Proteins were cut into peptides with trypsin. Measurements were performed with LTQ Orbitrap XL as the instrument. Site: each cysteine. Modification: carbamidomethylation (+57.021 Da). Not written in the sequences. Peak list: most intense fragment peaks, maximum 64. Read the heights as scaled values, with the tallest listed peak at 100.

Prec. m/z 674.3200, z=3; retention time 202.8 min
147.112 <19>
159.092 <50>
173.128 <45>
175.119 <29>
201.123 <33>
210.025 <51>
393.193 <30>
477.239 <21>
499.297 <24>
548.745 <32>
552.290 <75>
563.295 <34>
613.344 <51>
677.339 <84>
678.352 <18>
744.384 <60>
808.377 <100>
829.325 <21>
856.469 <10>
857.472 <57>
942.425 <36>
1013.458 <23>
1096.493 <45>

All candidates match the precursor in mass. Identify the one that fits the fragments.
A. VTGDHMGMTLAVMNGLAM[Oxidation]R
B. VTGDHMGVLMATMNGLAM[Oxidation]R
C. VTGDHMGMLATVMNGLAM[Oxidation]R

C, VTGDHMGMLATVMNGLAM[Oxidation]R.

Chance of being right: 0.99
Fragment annotation:
175.119	y1
393.193	y3
563.295	y5
677.339	y6
808.377	y7
201.123	b2
829.325	b8
942.425	b9
1013.458	b10
499.297	y5-CH4SO
613.344	y6-CH4SO
744.384	y7-CH4SO
1096.493	b11-H2O
548.745	b11-H2O++
173.128	a2